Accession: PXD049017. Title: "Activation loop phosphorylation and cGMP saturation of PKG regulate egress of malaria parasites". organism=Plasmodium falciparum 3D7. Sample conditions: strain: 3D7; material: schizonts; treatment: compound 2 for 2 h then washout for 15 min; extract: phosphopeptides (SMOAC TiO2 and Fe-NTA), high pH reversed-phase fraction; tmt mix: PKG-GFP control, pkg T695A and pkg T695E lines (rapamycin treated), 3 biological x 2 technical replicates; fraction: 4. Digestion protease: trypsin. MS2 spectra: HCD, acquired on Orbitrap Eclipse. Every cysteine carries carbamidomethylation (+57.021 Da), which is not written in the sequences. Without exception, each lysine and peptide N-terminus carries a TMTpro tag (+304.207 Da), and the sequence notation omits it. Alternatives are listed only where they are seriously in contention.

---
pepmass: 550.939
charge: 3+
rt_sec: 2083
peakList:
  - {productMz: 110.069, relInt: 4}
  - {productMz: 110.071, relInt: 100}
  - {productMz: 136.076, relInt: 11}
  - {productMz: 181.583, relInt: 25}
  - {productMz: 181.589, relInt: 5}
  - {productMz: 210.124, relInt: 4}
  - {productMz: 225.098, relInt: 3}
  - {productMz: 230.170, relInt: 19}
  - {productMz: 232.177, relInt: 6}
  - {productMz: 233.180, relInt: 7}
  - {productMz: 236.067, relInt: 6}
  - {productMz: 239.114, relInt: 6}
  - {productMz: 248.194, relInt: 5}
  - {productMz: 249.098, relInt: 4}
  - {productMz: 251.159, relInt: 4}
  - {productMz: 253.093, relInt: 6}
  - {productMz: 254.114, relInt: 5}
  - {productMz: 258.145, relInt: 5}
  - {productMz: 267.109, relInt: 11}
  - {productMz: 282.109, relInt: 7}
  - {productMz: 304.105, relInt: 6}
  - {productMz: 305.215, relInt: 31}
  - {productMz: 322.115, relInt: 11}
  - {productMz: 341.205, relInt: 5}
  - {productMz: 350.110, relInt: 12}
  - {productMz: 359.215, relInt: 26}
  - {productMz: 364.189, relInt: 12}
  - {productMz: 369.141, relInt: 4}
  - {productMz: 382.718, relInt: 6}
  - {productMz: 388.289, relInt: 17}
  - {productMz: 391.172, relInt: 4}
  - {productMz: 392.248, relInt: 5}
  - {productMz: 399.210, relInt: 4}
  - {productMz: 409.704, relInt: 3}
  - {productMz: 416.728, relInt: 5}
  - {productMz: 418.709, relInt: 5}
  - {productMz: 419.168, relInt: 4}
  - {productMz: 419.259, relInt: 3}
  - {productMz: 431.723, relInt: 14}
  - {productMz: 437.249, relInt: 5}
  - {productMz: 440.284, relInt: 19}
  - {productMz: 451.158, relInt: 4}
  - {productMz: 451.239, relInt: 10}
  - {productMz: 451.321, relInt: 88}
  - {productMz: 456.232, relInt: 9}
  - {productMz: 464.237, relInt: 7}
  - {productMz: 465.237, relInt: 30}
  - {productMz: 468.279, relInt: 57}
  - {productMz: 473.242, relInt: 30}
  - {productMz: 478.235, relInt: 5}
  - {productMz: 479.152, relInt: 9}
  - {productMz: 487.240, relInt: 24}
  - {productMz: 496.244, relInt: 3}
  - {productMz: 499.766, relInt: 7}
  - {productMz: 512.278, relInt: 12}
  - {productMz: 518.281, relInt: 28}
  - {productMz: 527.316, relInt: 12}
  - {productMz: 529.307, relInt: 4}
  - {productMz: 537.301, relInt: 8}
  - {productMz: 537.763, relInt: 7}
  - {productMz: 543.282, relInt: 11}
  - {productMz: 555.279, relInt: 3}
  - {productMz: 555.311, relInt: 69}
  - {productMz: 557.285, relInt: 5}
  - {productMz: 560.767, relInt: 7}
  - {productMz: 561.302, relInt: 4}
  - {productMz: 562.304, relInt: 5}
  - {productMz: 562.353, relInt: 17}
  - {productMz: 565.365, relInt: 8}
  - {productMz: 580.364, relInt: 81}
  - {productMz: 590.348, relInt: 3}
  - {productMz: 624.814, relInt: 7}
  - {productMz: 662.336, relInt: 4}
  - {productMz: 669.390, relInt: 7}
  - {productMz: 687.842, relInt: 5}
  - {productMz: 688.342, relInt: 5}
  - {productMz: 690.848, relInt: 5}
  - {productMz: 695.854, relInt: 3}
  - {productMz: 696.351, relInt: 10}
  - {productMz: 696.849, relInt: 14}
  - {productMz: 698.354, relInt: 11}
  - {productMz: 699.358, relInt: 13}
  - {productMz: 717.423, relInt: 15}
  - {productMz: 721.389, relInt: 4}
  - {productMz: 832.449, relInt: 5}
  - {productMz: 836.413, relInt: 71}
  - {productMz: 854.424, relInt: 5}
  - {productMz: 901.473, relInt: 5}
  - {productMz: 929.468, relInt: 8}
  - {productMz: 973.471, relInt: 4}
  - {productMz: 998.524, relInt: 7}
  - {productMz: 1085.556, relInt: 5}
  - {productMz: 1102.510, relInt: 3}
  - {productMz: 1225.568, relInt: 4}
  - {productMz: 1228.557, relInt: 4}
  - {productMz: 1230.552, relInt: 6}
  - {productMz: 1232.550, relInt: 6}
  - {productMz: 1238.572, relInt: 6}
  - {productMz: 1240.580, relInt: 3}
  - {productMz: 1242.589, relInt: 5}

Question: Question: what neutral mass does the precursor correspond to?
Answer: The calculation (m/z − 1.00728) × 3 returns 1649.795 Da.

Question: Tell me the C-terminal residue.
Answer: That is lysine (K).

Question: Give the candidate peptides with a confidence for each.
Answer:
1. YSPS[Phospho]DHEK, probability 99%

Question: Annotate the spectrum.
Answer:
110.071	immonium H
451.321	y1+
580.364	y2+
836.413	b5-H3PO4+
555.311	b2+
468.279	b1+
305.215	intact tag
518.281	precursor-H3PO4+++
359.215	y3++
487.240	b6-H3PO4++
440.284	a1+
562.353	y2-H2O+
717.423	y3+
527.316	a2+
136.076	immonium Y
267.109	internal HE
543.282	y7-H3PO4++
451.239	y5-H3PO4++
537.301	b2-H2O+
499.766	y6-H3PO4++
998.524	y6-H3PO4+
253.093	internal DH
239.114	internal HE-CO
832.449	y4+
416.728	y4++
1085.556	y7-H3PO4+
901.473	y5-H3PO4+
973.471	b6-H3PO4+
249.098	internal HE-H2O
721.389	b4-H3PO4+
225.098	internal DH-CO
1102.510	b7-H3PO4+

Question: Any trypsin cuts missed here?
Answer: Missed sites: 0.